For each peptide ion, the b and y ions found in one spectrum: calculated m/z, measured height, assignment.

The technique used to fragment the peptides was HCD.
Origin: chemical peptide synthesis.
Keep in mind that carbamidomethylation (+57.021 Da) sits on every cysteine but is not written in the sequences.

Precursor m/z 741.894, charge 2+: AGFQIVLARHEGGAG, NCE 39
```text
129.066,9 b2
147.076,4 y2
261.119,2 y4
276.134,95 b3
404.193,37 b4
483.759,2 y10^2
517.277,8 b5
527.221,25 y6
616.345,3 b6
683.322,14 y7
754.359,38 y8
867.443,66 y9
956.568,6 b9
966.512,100 y10
1079.596,55 y11
1207.654,11 y12
```

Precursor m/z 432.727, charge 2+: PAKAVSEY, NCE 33
```text
169.097,15 b2
182.081,100 y1
277.668,3 b6^2
297.192,27 b3
342.190,7 b7^2
368.229,33 b4
398.156,3 y3
467.298,16 b5
554.330,11 b6
683.372,15 b7
696.356,10 y6
767.393,16 y7
```

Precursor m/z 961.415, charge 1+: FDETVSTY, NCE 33
```text
182.081,9 y1
263.103,100 b2
283.129,15 y2
370.161,5 y3
392.145,52 b3
493.193,55 b4
570.277,1 y5
592.261,8 b5
679.293,2 b6
```